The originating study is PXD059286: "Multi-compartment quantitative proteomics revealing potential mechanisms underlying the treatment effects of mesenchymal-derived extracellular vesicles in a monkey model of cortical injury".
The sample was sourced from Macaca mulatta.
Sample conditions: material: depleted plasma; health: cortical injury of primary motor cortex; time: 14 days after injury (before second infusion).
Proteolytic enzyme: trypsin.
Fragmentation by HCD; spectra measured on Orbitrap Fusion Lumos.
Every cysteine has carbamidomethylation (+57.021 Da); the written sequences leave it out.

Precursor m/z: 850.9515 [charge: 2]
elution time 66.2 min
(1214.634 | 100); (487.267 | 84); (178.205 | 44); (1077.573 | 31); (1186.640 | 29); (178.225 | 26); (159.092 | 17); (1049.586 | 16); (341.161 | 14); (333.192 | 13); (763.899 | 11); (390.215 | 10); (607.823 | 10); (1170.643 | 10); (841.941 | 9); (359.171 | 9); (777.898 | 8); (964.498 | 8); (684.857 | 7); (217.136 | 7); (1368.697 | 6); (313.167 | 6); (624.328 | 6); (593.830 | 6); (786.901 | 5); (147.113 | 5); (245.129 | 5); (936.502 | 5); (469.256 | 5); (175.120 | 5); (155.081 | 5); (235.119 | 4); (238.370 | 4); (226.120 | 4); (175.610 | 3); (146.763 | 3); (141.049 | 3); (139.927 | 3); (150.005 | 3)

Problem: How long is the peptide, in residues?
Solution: Peptide length = 14 residues.

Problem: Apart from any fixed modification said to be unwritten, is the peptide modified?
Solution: No reportable modification.

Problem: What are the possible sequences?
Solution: MLTSERVFIHPGWK [confident]

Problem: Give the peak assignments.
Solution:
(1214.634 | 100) b10+; (487.267 | 84) y4+; (178.205 | 44) ?; (1077.573 | 31) b9+; (1186.640 | 29) a10+; (178.225 | 26) ?; (159.092 | 17) imm(W); (1049.586 | 16) a9+; (341.161 | 14) int. PGW; (333.192 | 13) y2+; (763.899 | 11) ?; (390.215 | 10) y3+; (607.823 | 10) b10++; (1170.643 | 10) ?; (841.941 | 9) precursor-H2O++; (359.171 | 9) ?; (777.898 | 8) b13++; (964.498 | 8) b8+; (684.857 | 7) b12++; (217.136 | 7) a2+; (1368.697 | 6) b12+; (313.167 | 6) ?; (624.328 | 6) y5+; (593.830 | 6) ?; (786.901 | 5) ?; (147.113 | 5) y1+; (245.129 | 5) b2+; (936.502 | 5) a8+; (469.256 | 5) y4-H2O+; (175.120 | 5) ?; (155.081 | 5) int. PG; (235.119 | 4) int. HP; (238.370 | 4) ?; (226.120 | 4) ?; (175.610 | 3) ?; (146.763 | 3) ?; (141.049 | 3) ?; (139.927 | 3) ?; (150.005 | 3) ?